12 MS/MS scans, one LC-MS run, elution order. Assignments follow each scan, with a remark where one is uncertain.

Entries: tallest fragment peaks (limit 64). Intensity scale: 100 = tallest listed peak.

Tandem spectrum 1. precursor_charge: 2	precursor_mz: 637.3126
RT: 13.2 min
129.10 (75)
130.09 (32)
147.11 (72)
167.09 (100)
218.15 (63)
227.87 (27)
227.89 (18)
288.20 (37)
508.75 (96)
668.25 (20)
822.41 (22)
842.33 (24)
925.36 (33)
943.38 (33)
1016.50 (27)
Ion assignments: y1+ +K = 147.11, y2+ +A = 218.15, y8+ = 822.41, y9+ +H(+57.02) = 1016.50, y9++ = 508.75, b7+ = 842.33, b8+ +T = 943.38, y1-H2O+ = 129.10, y1-NH3+ = 130.09, b8-H2O+ = 925.36
Proposed peptide: AWH(+57.02)SSSETIAK
Est. probability: 0.75
Competing matches: nothing close

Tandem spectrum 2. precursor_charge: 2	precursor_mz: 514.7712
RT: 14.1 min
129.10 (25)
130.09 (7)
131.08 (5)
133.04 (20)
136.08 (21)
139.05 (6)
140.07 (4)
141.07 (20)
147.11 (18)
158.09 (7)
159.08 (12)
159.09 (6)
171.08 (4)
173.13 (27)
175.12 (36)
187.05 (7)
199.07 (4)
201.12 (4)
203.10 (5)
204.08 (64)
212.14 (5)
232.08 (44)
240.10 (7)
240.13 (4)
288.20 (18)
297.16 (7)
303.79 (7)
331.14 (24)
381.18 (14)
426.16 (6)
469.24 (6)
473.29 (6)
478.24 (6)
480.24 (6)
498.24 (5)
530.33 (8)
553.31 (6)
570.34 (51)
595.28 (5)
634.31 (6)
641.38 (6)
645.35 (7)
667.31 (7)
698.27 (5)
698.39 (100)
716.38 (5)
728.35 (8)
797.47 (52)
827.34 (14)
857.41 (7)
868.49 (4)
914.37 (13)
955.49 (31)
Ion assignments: y1+ +R = 175.12, y4+ +AQV = 473.29, y5+ +P = 570.34, y6+ +A = 641.38, y7+ +G = 698.39, y8+ +V = 797.47, y9+ +A = 868.49, b2+ +C(+57.02)A = 232.08, b3+ +V = 331.14, y1-NH3+ = 158.09, y5-NH3+ = 553.31, a1+ = 133.04, a2+ = 204.08, APA internal = 240.13, PAQ internal = 297.16
Proposed peptide: C(+57.02)AVGAPAQVR
Est. probability: 0.99
Competing matches: nothing close
Monoisotopic mass: 1027.5233 Da | Backbone bonds with an ion: 7 of 9 | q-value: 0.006 | Taxon: Escherichia coli

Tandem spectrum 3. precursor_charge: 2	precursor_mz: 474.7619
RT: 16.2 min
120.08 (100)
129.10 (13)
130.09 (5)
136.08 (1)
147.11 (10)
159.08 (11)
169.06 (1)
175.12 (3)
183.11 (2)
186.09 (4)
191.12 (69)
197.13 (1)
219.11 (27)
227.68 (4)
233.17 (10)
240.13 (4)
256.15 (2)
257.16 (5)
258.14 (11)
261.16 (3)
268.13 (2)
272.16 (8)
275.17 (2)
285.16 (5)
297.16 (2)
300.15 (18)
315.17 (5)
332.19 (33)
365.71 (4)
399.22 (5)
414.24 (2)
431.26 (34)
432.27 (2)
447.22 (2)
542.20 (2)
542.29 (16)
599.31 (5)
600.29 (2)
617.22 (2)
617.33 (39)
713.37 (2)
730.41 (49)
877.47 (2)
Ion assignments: y1+ +K = 147.11, y2+ +Q = 275.17, y4+ +VG = 431.26, y6+ +IE(+57.02) = 730.41, y6++ = 365.71, y7+ +F = 877.47, b2+ +AF = 219.11, b3+ +I = 332.19, b5+ +E(+57.02)V = 617.33, y1-H2O+ = 129.10, y1-NH3+ = 130.09, y2-H2O+ = 257.16, y2-NH3+ = 258.14, y3-NH3+ = 315.17, y4-NH3+ = 414.24, y6-NH3+ = 713.37, b5-H2O+ = 599.31, a2+ = 191.12, GQ internal = 186.09, FI-CO internal = 233.17, FI internal = 261.16, IE(+57.02)-CO internal = 272.16, VGQ internal = 285.16, IE(+57.02) internal = 300.15, IE(+57.02)V internal = 399.22, FIE(+57.02) internal = 447.22, Imm-F = 120.08
Proposed peptide: AFIE(+57.02)VGQK
Est. probability: 0.75
Competing matches: nothing close

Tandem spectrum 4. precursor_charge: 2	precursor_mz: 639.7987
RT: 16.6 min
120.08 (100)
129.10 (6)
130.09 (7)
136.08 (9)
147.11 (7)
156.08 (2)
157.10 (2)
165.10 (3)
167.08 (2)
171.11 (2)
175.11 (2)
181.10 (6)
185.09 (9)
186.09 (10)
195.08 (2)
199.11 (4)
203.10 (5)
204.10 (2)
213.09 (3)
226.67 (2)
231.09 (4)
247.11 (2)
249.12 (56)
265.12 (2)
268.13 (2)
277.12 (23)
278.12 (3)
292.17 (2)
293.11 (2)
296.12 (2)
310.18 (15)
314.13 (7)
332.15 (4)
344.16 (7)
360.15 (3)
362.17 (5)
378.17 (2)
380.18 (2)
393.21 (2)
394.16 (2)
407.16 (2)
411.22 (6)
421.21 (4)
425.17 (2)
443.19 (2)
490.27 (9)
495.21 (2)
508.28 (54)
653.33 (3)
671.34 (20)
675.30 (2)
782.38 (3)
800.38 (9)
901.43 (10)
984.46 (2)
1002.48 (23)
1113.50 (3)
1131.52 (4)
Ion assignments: y1+ +K = 147.11, y2+ +Y = 310.18, y3+ +T = 411.22, y4+ +P = 508.28, y5+ +Y = 671.34, y6+ +E = 800.38, y7+ +T = 901.43, y8+ +T = 1002.48, y9+ +Q(+0.98) = 1131.52, b2+ +FQ(+0.98) = 277.12, b3+ +T = 378.17, y1-H2O+ = 129.10, y1-NH3+ = 130.09, y2-H2O+ = 292.17, y3-H2O+ = 393.21, y4-H2O+ = 490.27, y5-H2O+ = 653.33, y6-H2O+ = 782.38, y8-H2O+ = 984.46, y9-H2O+ = 1113.50, b3-H2O+ = 360.15, a2+ = 249.12, PT-CO internal = 171.11, TT-CO internal = 175.11, PT-H2O internal = 181.10, TT-H2O internal = 185.09, PT internal = 199.11, TT internal = 203.10, TY-H2O internal = 247.11, TY internal = 265.12, EY internal = 293.11, Q(+0.98)TT-H2O internal = 314.13, Q(+0.98)TT internal = 332.15, YPT-H2O internal = 344.16, YPT internal = 362.17, TEY internal = 394.16, TTEY internal = 495.21, Imm-F = 120.08, Imm-Y = 136.08
Proposed peptide: FQ(+0.98)TTEYPTYK
Est. probability: 0.99
Competing matches: nothing close
Monoisotopic mass: 1277.5816 Da | Backbone bonds with an ion: 9 of 9 | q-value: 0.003 | Taxon: Escherichia coli

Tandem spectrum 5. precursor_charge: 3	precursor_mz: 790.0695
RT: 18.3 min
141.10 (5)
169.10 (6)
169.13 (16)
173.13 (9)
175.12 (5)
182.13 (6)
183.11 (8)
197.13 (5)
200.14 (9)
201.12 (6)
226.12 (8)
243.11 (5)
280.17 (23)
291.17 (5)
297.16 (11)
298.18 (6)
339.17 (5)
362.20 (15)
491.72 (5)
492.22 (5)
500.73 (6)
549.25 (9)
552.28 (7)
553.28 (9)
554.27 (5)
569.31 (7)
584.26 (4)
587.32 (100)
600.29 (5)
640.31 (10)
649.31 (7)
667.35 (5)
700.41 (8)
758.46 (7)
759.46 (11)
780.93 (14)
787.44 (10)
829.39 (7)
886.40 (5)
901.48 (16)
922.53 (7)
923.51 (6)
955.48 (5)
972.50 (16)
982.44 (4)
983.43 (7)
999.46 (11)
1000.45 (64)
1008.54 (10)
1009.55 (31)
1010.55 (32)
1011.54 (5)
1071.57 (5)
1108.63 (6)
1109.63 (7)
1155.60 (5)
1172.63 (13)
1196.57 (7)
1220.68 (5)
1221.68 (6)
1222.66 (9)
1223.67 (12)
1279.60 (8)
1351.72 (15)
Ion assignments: y3+ +GSK = 291.17, y4+ +A = 362.20, y6+ +PQ = 587.32, y7+ +I = 700.41, y8+ +S = 787.44, y9+ +N = 901.48, y10+ +A = 972.50, y11+ +V = 1071.57, y12+ +T = 1172.63, b5+ = 554.27, b7+ +FQ = 829.39, b8+ +G = 886.40, b9+ +N = 1000.45, b9++ = 500.73, b10++ +P = 549.25, b11+ +V = 1196.57, b12++ +T = 649.31, y6-H2O+ = 569.31, y10-NH3+ = 955.48, y12-NH3+ = 1155.60, y14-NH3+ = 1351.72, b9-H2O+ = 982.44, b9-NH3+ = 983.43, b9-H2O++ = 491.72, b9-NH3++ = 492.22, b12-H2O+ = 1279.60, b12-H2O++ = 640.31, PV-CO internal = 169.13, TV-CO internal = 173.13, TV-H2O internal = 183.11, PV internal = 197.13, TV internal = 201.12, PQ internal = 226.12, PVT-H2O internal = 280.17, PQA internal = 297.16, PVT internal = 298.18
Proposed peptide: SQ(+0.98)TVHFQGNPVTVANSIPQAGSK
Est. probability: 0.55
Competing matches: SQTVHFQ(+0.98)GNPVTVANSIPQAGSK - 0.40
Taxon: Escherichia coli

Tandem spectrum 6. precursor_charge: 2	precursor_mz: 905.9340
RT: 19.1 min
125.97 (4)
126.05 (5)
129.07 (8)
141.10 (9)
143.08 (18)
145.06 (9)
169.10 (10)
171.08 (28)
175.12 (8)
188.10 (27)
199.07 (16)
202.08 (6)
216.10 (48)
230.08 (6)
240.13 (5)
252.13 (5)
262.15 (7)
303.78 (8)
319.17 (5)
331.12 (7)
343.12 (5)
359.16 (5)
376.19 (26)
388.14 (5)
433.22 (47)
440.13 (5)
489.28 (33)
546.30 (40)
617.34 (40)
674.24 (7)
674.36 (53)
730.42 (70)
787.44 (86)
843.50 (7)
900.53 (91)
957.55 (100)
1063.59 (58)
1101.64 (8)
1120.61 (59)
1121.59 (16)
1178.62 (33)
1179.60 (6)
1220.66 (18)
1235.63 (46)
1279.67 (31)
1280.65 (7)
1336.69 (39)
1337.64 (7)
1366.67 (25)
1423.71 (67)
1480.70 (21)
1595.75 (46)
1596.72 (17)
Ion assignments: y1+ +R = 175.12, y2+ +S = 262.15, y3+ +N = 376.19, y4+ +I = 489.28, y5+ +Q = 617.34, y6+ +L = 730.42, y7+ +I = 843.50, y8+ +G = 900.53, y9+ +Y = 1063.59, y10+ +D(+57.02) = 1235.63, y11+ +T = 1336.69, y12+ +S = 1423.71, y14+ +DG = 1595.75, b2+ +NT = 216.10, b3+ +D = 331.12, b4+ +G = 388.14, y3-NH3+ = 359.16, b2-NH3+ = 199.07, a2+ = 188.10, GS internal = 145.06, NS internal = 202.08
Proposed peptide: NTDGSTD(+57.02)YGILQINSR
Est. probability: 0.30
Competing matches: NTD(+57.02)GSTDYGILQINSR - 0.20

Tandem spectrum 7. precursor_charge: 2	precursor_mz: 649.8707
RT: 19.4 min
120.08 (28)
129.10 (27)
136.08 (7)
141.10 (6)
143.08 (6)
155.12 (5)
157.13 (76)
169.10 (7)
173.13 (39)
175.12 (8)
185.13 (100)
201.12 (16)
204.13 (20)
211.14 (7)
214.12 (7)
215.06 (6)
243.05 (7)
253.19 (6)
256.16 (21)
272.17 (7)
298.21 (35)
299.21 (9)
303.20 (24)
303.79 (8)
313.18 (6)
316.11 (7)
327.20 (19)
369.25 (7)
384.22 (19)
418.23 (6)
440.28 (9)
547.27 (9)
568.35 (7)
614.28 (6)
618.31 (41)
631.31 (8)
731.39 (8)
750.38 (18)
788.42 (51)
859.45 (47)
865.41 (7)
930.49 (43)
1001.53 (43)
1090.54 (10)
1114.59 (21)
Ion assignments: no ion series assigned
Proposed peptide: unassigned

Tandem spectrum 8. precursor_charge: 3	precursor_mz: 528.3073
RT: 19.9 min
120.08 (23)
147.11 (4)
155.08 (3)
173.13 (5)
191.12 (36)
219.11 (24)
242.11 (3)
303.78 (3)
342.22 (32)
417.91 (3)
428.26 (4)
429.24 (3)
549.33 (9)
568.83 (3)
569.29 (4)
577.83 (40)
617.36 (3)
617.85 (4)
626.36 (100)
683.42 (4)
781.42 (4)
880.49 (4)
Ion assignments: no ion series assigned
Proposed peptide: unknown

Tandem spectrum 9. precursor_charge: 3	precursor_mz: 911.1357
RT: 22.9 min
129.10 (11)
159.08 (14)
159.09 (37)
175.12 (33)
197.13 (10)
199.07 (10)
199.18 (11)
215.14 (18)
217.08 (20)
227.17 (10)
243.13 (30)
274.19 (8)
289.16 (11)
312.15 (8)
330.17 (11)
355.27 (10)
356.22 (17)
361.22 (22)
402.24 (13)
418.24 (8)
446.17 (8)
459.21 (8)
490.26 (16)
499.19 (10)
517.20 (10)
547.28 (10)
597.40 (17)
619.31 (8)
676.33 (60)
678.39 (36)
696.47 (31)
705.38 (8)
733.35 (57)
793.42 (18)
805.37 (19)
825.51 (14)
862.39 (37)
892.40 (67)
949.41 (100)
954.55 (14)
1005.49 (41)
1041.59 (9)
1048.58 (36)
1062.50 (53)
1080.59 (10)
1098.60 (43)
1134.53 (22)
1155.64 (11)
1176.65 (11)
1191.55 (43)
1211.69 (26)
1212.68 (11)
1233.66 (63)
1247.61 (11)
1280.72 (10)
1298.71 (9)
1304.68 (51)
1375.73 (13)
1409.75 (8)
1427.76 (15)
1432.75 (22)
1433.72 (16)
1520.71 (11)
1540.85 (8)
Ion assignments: y1+ +R = 175.12, y2+ +V = 274.19, y3+ +S = 361.22, y4+ +E = 490.26, y5+ +E = 619.31, y6+ +G = 676.33, y7+ +E = 805.37, y8+ +S = 892.40, y9+ +I = 1005.49, y10+ +E(+57.02) = 1191.55, y13+ +SEL = 1520.71, b3+ +KLI = 355.27, b5+ +EL = 597.40, b6+ +V = 696.47, b7+ +E = 825.51, b8+ +E = 954.55, b9+ +S = 1041.59, b10+ +G = 1098.60, b11+ +I = 1211.69, b12+ +S = 1298.71, b13+ +E = 1427.76, b14+ +L = 1540.85, b10-H2O+ = 1080.59, b12-H2O+ = 1280.72, b13-H2O+ = 1409.75, b13-H2O++ = 705.38, ISE-H2O internal = 312.15, ISE internal = 330.17, LIE internal = 356.22
Proposed peptide: KLIELVEESGISELE(+57.02)ISEGEESVR
Est. probability: 0.30
Competing matches: KLIELVEESGISELEISEGE(+57.02)ESVR - 0.20; KLIELVEESGISELEISE(+57.02)GEESVR - 0.20

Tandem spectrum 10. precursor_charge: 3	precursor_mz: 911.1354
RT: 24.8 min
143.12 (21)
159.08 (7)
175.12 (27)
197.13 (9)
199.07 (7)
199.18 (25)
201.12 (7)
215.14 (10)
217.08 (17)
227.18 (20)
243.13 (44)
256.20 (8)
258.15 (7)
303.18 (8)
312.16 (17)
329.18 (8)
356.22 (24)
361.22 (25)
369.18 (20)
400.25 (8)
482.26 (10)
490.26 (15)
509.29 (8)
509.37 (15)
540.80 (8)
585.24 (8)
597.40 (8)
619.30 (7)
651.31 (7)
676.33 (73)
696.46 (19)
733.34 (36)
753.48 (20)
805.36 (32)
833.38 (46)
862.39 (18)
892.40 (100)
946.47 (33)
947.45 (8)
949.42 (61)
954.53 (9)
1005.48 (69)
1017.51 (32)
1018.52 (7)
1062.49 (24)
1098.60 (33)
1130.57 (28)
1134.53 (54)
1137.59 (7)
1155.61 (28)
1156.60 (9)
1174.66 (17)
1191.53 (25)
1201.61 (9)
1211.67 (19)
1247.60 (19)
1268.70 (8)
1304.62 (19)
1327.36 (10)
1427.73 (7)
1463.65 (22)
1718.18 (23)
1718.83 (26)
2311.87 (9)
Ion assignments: y1+ +R = 175.12, y3+ +SV = 361.22, y4+ +E = 490.26, y5+ +E = 619.30, y6+ +G = 676.33, y7+ +E = 805.36, y8+ +S = 892.40, y9+ +I = 1005.48, y10+ +E = 1134.53, y11+ +L = 1247.60, b5+ = 597.40, b6+ +V = 696.46, b9+ +E(+57.02)ES = 1098.60, b10+ +G = 1155.61, b11+ +I = 1268.70, b9-H2O++ = 540.80, b10-H2O+ = 1137.59, SGI internal = 258.15, LIE internal = 356.22
Proposed peptide: KLIELVE(+57.02)ESGISELEISEGEESVR
Est. probability: 0.30
Competing matches: KLIELVEE(+57.02)SGISELEISEGEESVR - 0.30; KLIELVEESGISE(+57.02)LEISEGEESVR - 0.05

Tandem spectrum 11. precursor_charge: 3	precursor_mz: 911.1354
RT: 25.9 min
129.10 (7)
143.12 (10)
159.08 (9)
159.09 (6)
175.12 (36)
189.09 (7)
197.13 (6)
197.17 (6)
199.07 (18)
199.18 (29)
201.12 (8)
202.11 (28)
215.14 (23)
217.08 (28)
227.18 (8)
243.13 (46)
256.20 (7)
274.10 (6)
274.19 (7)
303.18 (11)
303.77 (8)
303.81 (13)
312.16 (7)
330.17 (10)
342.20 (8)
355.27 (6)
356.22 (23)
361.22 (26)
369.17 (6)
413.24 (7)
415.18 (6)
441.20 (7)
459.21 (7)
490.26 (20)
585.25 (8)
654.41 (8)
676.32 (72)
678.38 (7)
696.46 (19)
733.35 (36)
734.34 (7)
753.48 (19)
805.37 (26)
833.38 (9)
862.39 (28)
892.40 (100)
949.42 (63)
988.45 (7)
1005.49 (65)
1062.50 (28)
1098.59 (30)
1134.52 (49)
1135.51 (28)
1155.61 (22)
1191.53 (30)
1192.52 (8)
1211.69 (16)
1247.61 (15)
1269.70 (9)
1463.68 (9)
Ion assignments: y1+ +R = 175.12, y2+ +V = 274.19, y3+ +S = 361.22, y4+ +E = 490.26, y6+ +GE = 676.32, y7+ +E = 805.37, y8+ +S = 892.40, y9+ +I = 1005.49, y10+ +E = 1134.52, y11+ +L = 1247.61, y13+ +SE = 1463.68, b3+ +KLI = 355.27, b5+ +E(+57.02)L = 654.41, b6+ +V = 753.48, b9+ +EES = 1098.59, b10+ +G = 1155.61, b12++ +IS = 678.38, y9-NH3+ = 988.45, ES-CO internal = 189.09, ES-H2O internal = 199.07, LI-CO internal = 199.18, IS internal = 201.12, EL-CO internal = 215.14, ES internal = 217.08, LI internal = 227.18, EL internal = 243.13, ESG internal = 274.10, ISE-H2O internal = 312.16, ISE internal = 330.17, LEI internal = 356.22, LIE(+57.02) internal = 413.24, SELE internal = 459.21
Proposed peptide: KLIE(+57.02)LVEESGISELEISEGEESVR
Est. probability: 0.45
Competing matches: KLIELVE(+57.02)ESGISELEISEGEESVR - 0.10; KLIELVEE(+57.02)SGISELEISEGEESVR - 0.10

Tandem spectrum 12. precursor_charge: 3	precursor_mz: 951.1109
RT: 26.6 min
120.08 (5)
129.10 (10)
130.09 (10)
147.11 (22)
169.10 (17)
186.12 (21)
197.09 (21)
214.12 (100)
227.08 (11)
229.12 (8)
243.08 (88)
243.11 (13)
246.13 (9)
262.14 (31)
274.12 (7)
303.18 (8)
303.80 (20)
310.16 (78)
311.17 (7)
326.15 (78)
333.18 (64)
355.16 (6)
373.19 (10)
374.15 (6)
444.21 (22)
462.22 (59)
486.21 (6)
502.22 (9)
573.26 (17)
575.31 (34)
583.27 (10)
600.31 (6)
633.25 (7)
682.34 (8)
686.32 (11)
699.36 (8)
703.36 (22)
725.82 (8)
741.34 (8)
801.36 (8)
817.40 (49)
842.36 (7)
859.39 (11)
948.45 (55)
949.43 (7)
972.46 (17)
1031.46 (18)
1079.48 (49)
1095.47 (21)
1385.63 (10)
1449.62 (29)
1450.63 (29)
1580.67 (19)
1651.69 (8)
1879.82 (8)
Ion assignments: y1+ +K = 147.11, y2+ +D = 262.14, y3+ +A = 333.18, y4+ +E = 462.22, y5+ +I = 575.31, y6+ +Q = 703.36, y7+ +N = 817.40, y8+ +M = 948.45, y9+ +M(+15.99) = 1095.47, y10+ +K(+226.08) = 1449.62, y11+ +M = 1580.67, y14+ +VEA = 1879.82, b2+ +VN = 214.12, b7+ = 699.36, b8+ +C(+57.02) = 859.39, y1-H2O+ = 129.10, y1-NH3+ = 130.09, y4-H2O+ = 444.21, y6-NH3+ = 686.32, b2-NH3+ = 197.09, b7-NH3+ = 682.34, b8-NH3+ = 842.36, b13-NH3+ = 1385.63, a2+ = 186.12, VE internal = 229.12, NQ internal = 243.11, C(+57.02)IV internal = 373.19, MK(+226.08) internal = 486.21, MK(+226.08)M(+15.99) internal = 633.25, y10+ isotope = 1450.63
Proposed peptide: VNVGDTLC(+57.02)IVEAMK(+226.08)M(+15.99)MNQIEADK
Est. probability: 0.55
Competing matches: VNVGDTLC(+57.02)IVEAM(+15.99)K(+226.08)MMNQIEADK - 0.35
Taxon: Escherichia coli

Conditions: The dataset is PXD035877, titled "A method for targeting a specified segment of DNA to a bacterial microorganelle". Sample from Escherichia coli. The study repurposes the Citrobacter freundii propanediol utilisation (Pdu) microcompartment, expressed in Escherichia coli, to package a specified DNA segment via an engineered LacI repressor targeted into the shell lumen. Twin-Strep-tagged microcompartments were affinity-purified, separated by SDS-PAGE, and selected gel bands were analysed by mass spectrometry to identify shell proteins and the PduD(1-18)-LacI-EGFP fusion. Strep-Tactin XT affinity-purified microcompartments separated by SDS-PAGE; ~5 mm gel bands reduced, alkylated, trypsin digested; nano C18 LC with NanoMate electrospray, Bruker solariX XR FT-ICR, HCD MS/MS, Sequest HT search. Sample details: strain: JW0336 (Keio collection, lacI deletion); material: affinity-purified Pdu microcompartments; treatment: L-arabinose induction; dose: 0.4% L-arabinose; time: 1 h induction; medium: M9 minimal medium with 0.2% glucose; extract: SDS-PAGE gel band tryptic digest; method: nanoLC C18, solariX XR FT-ICR, HCD MS/MS. Peptides were produced with trypsin as the protease. Fragmentation was done with HCD.